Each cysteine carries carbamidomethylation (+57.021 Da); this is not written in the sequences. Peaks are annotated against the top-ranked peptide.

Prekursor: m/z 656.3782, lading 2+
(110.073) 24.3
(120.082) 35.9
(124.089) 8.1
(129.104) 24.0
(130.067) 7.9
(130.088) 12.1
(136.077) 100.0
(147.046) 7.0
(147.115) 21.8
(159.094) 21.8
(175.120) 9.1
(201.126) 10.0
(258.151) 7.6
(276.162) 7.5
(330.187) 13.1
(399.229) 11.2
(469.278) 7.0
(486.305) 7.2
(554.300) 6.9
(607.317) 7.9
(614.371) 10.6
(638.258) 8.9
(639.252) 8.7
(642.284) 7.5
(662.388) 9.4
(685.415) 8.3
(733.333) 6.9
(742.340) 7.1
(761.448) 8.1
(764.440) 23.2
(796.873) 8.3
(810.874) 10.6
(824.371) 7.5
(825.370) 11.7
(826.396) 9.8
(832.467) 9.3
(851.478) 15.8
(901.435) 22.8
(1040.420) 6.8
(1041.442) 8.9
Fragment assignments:
m/z 147.115: y1 +K
m/z 469.278: y4 +PQP
m/z 764.440: y7 +PPT
m/z 851.478: y8 +S
m/z 201.126: b2 +LS
m/z 129.104: y1-H2O
m/z 130.088: y1-NH3
m/z 330.187: b3-H2O
m/z 120.082: imm F
Ranking: {"LSFISPPTPQPK": "strong"}
PTMs: none | Intensity explained: 29% | Backbone bonds with an ion: 5 of 11 | Protein: U4/U6 small nuclear ribonucleoprotein Prp3 (PRPF3, O43395) | Protein's organism: Homo sapiens | Neutral mass: 1310.742 Da | Cleavage: one end was not made by the enzyme | Residues whose order the peaks leave open: L1-S2, F3-I4, P6-T8, P9-P11

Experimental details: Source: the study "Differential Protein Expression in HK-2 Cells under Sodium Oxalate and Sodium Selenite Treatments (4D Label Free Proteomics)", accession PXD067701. Derived from Homo sapiens. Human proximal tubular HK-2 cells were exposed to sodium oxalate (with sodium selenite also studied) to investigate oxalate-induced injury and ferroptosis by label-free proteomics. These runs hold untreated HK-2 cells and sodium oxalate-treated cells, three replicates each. Enzymatic digestion was performed using trypsin. Tandem mass spectra were obtained on Q Exactive by means of HCD fragmentation.